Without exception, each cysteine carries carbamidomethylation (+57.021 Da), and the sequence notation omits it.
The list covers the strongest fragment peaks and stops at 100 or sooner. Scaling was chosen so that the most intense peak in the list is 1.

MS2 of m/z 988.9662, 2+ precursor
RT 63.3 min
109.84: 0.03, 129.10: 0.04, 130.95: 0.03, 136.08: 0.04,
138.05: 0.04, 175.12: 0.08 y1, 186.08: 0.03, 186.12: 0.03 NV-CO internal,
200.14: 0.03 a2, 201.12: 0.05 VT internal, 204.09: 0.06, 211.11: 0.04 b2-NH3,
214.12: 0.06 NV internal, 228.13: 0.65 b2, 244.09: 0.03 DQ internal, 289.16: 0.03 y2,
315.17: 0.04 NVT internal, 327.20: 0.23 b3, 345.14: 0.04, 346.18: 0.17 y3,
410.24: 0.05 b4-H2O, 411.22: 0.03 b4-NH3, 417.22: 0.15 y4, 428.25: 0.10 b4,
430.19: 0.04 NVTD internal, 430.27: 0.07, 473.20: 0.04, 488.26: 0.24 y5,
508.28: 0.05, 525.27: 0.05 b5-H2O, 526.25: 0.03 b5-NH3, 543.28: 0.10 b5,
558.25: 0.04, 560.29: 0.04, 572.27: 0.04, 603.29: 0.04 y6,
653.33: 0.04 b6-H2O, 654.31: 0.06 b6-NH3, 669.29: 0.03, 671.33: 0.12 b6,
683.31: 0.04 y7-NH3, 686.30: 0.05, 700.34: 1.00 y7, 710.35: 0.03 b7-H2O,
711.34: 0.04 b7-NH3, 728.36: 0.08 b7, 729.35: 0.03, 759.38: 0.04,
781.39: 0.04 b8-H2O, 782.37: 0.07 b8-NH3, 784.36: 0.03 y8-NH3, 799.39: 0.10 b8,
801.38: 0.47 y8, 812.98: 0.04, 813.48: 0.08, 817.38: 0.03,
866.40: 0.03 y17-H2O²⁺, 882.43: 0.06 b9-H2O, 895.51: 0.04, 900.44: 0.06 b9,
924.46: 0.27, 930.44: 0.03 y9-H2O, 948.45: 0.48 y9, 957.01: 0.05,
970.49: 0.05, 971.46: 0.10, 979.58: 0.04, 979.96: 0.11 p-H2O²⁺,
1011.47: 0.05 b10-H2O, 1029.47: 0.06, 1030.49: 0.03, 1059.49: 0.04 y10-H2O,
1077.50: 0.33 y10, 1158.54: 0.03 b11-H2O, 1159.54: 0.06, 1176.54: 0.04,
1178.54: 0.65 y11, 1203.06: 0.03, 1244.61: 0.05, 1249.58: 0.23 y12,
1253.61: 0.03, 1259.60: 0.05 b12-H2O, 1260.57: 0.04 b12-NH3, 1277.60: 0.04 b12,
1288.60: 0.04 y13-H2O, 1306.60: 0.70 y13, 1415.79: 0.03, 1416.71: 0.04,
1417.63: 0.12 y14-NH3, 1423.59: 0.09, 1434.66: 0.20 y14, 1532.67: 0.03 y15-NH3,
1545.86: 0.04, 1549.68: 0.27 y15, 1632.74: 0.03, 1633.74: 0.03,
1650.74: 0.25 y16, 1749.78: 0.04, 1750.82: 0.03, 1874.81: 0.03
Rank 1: INVTDQGATEFTPDAAGNR
Estimated probability: 99%
PTMs: none; Formula: C82H129N25O32; Calculated mass: 1975.9235 Da; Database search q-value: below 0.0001; Neutral mass: 1975.918 Da; Order not shown by the fragments: I1-N2

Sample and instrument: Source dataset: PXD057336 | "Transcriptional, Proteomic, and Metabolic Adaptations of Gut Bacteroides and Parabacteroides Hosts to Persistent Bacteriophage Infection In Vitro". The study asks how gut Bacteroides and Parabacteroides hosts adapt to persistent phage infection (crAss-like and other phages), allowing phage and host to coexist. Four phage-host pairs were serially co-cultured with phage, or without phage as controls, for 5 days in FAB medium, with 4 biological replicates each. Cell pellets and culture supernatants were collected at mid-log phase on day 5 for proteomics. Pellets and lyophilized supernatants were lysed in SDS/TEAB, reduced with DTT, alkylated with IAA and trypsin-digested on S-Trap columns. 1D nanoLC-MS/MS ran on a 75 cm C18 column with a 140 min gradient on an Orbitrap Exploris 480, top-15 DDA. The enzyme used for digestion was trypsin. Fragmentation: HCD; instrument: Orbitrap Exploris 480.